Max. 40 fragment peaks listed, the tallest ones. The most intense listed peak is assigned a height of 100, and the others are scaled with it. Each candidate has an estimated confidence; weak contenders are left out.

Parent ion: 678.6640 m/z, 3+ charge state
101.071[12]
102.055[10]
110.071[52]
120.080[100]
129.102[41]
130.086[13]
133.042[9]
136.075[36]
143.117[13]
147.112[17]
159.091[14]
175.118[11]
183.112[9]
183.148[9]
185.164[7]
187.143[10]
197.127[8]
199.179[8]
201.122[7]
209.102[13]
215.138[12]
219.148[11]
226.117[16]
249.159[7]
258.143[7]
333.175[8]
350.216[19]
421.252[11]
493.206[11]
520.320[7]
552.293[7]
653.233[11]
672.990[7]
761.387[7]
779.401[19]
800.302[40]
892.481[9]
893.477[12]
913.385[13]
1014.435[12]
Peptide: VLHAVDSGLQTIFC[Carbamidomethyl]C[Carbamidomethyl]GEK
Match probability: 99%
Molecular formula: C87H140N24O28S2 | Calculated mass: 2032.9710 Da | Matched intensity: 76% | Backbone bonds with an ion: 12 of 17 | Protein's organism: Brugia malayi | Observed mass: 2032.970 Da | Order not fixed by the main ion series: V1-H3, D6-G8, G16-E17
What each peak is: [(120.08, "imm F"), (110.07, "imm H"), (129.10, "y1-H2O"), (800.30, "y6"), (779.40, "b8"), (350.22, "b3"), (147.11, "y1"), (209.10, "HA internal"), (913.39, "y7"), (130.09, "y1-NH3"), (215.14, "TI internal"), (101.07, "imm Q"), (1014.44, "y8"), (421.25, "b4"), (493.21, "y4"), (653.23, "y5"), (187.14, "TI-CO internal"), (102.06, "imm E"), (892.48, "b9"), (133.04, "imm C(cam)"), (333.18, "y3"), (197.13, "TI-H2O internal"), (672.99, "precursor-NH3^3"), (552.29, "b11-H2O^2"), (185.16, "a2"), (761.39, "b8-H2O"), (520.32, "b5"), (258.14, "y2-H2O")]

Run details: The sample originates from Brugia malayi. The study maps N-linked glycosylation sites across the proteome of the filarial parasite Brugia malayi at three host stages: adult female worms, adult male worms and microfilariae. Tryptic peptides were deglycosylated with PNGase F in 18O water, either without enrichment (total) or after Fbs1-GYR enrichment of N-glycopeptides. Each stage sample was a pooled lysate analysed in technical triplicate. Recorded for this sample: material: microfilariae; time: microfilariae; treatment: PNGase F deglycosylation in 18O water; extract: total tryptic peptides (no enrichment). Proteins were cut into peptides with trypsin. MS/MS on Q Exactive, fragmentation by HCD.